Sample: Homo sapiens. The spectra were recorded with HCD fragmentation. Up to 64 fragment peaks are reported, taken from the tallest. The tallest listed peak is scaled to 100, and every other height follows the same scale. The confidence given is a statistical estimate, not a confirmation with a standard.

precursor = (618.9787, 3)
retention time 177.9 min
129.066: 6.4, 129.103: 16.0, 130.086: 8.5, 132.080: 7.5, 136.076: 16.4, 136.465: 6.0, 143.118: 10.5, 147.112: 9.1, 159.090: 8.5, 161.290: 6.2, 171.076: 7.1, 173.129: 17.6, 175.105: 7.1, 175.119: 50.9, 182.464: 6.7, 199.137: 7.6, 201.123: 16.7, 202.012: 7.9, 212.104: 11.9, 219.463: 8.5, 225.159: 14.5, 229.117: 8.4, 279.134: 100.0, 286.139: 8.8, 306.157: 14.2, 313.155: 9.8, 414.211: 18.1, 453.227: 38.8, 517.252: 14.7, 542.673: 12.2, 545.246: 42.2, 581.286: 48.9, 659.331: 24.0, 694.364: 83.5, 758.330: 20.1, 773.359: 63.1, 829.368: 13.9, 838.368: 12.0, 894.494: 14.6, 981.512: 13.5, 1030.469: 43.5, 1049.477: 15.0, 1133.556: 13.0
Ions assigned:
ion	m/z
y1	175.119
y2	306.157
y3	453.227
y4	581.286
y5	694.364
y7	894.494
y8	981.512
b3	414.211
b4	545.246
b6	773.359
b9-H2O	1030.469
a4	517.252
internal SL-CO	173.129
internal SL	201.123
internal LD	229.117
Assignment: REQMLDTSSLLQFMR (very high, 99%)
Monoisotopic mass: 1853.9128 Da; Precursor error: +0.8 ppm; Explained intensity: 55%; Bonds covered: 10 of 14; Protein match: E3 ubiquitin-protein ligase RNF213 (RNF213, Q63HN8); Taxon: Homo sapiens; Order taken from the database: R1-Q3, L5-D6, S9-L10